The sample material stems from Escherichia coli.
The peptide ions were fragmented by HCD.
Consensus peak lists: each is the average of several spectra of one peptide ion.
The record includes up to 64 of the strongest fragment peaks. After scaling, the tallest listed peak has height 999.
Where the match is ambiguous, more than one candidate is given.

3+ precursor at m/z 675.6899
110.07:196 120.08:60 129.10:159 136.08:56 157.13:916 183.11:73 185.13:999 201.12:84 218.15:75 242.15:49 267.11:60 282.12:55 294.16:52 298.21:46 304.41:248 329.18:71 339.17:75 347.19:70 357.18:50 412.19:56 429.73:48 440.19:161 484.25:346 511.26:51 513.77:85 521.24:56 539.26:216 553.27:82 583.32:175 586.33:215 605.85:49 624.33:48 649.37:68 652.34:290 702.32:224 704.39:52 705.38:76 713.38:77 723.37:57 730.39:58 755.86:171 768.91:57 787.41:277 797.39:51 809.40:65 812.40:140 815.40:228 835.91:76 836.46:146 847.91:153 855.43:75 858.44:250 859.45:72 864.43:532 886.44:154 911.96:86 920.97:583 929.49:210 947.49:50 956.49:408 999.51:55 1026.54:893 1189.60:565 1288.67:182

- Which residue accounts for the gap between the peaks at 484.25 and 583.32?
  The peaks are 99.07 apart, matching valine (V) with residue mass 99.07.

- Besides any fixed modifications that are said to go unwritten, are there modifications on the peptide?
  Modifications to report: none.

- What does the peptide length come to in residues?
  Peptide length = 20 residues.

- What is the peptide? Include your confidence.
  {"IAIGTSGHVYPAAGFVHEAK": 0.99}

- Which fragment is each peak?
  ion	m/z
b2	185.13
a2	157.13
y10	1026.54
y18^2+	920.97
y11	1189.60
y17^2+	864.43
y19^2+	956.49
y4	484.25
y7	787.41
y8	858.44
y9	929.49
imm H	110.07
y12	1288.67
y5	583.32
y1-H2O	129.10
b9	836.46
y18-H2O^2+	911.96
y10^2+	513.77
y2-NH3	201.12
y16^2+	835.91
y2	218.15
y17-H2O^2+	855.43
y8 isotope	859.45
y3-H2O	329.18
y3	347.19
imm F	120.08
int(HE)	267.11
y6	730.39
imm Y	136.08
b10	999.51
int(SGH)	282.12
int(GHV)	294.16
y19-H2O^2+	947.49
y6-NH3^2+	357.18
int(AIG)	242.15
y8^2+	429.73
b3	298.21

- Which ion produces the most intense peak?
  The signal at m/z 185.13 corresponds to b2, namely the first 2 residues (IA), charge 1+.